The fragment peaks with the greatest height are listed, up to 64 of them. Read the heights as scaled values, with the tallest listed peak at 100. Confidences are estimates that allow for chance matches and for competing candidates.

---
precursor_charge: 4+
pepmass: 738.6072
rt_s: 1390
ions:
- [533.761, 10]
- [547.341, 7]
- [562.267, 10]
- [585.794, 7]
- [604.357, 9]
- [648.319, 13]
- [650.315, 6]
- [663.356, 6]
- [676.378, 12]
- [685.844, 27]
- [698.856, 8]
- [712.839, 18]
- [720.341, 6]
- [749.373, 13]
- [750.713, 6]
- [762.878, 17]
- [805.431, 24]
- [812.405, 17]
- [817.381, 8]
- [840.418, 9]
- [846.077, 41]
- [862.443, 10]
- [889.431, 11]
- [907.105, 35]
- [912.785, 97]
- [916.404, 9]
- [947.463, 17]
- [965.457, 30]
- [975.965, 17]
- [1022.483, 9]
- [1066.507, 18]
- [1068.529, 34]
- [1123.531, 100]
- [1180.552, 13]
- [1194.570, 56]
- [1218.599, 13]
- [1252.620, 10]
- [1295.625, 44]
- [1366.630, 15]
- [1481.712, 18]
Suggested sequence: SQAETGEIK(cam)GHYLNATAGTC(cam)EEMIKR
Certainty: 40%
Runners-up: SQAETGEIK(cam)GHYLNATAGTC(cam)EEMLKR (40%)
Peak labels (first sequence):
mz,ion
1123.531,y9
912.785,y24+++
1194.570,y10
1295.625,y11
846.077,y22+++
1068.529,y18++
965.457,y7
805.431,y6
1066.507,y8
812.405,y21+++
947.463,y16++
975.965,y17++
1366.630,y12
648.319,y11++
676.378,y5
562.267,y9++
533.761,y8++
547.341,y4

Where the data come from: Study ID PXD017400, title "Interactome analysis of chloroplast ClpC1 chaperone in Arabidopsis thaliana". The sample was prepared from Arabidopsis thaliana. Recorded for this sample: material: rosette leaf, StrepTactin affinity eluate. Protein digestion was performed with trypsin. Measured on Q Exactive.